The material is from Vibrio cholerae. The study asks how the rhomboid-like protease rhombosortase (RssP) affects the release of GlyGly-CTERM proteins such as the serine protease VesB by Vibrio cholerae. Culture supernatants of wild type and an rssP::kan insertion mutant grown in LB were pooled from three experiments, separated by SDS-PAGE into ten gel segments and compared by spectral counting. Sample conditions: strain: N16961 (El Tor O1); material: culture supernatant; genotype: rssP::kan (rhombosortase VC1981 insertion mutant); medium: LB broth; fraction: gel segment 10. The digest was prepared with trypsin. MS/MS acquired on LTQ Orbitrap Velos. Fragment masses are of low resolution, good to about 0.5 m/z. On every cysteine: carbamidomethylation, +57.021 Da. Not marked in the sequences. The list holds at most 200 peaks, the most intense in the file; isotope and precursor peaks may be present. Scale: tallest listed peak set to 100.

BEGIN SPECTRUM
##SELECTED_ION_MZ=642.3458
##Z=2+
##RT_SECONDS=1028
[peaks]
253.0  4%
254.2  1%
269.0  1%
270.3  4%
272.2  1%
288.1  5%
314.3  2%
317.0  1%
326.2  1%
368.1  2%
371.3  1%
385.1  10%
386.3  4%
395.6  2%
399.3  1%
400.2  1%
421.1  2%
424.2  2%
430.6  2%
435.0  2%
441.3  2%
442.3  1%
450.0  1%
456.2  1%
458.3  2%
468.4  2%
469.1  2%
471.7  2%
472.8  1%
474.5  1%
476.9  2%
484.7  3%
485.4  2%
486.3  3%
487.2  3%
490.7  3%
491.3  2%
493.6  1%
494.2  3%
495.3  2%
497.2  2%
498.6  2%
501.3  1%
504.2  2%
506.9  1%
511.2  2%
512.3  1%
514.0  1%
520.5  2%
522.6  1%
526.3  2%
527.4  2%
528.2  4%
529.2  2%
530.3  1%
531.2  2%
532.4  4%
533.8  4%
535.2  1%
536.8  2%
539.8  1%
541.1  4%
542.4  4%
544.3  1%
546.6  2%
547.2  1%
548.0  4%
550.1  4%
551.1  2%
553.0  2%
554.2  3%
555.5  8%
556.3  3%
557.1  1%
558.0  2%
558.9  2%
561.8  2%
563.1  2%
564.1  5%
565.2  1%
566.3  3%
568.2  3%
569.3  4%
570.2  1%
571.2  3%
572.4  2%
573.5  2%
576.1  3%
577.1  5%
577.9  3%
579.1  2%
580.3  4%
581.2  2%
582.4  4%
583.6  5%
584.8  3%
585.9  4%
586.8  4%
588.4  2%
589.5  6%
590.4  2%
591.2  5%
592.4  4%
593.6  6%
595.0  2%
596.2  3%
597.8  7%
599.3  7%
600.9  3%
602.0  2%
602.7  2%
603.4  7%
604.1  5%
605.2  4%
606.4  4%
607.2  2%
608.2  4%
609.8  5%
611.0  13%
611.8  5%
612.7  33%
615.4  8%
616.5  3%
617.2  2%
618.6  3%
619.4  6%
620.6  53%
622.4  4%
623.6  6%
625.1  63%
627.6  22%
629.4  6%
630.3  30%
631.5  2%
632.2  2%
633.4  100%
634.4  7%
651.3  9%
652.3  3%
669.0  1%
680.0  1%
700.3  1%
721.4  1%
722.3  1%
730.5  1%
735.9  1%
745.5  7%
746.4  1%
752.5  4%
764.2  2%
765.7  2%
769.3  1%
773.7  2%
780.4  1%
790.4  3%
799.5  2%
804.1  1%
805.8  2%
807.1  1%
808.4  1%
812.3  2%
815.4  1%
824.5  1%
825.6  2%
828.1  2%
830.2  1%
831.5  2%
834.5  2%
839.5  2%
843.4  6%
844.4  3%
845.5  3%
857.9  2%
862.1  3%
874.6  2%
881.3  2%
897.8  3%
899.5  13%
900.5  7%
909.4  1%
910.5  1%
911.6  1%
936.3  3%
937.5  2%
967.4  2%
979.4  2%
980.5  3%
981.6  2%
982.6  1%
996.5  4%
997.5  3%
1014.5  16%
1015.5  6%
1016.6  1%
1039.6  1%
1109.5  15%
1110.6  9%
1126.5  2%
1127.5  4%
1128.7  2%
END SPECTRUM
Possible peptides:
1. LRDFTPLHER (0.99)
Formula: C57H90N18O16 | Intensity explained: 15% | Cleavages seen: 7 of 9 | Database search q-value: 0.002
Fragment matches:
270.3 b2+
385.1 b3+
386.3 b3+ 13C
532.4 b4+
615.4 b5-H2O+
616.5 b5-H2O+ 13C
651.3 y5+
652.3 y5+ 13C
752.5 y6+
843.4 b7+
844.4 b7+ 13C
899.5 y7+
900.5 y7+ 13C
980.5 b8+
981.6 b8+ 13C
996.5 y8-H2O+
1014.5 y8+
1015.5 y8+ 13C
1109.5 b9+
1110.6 b9+ 13C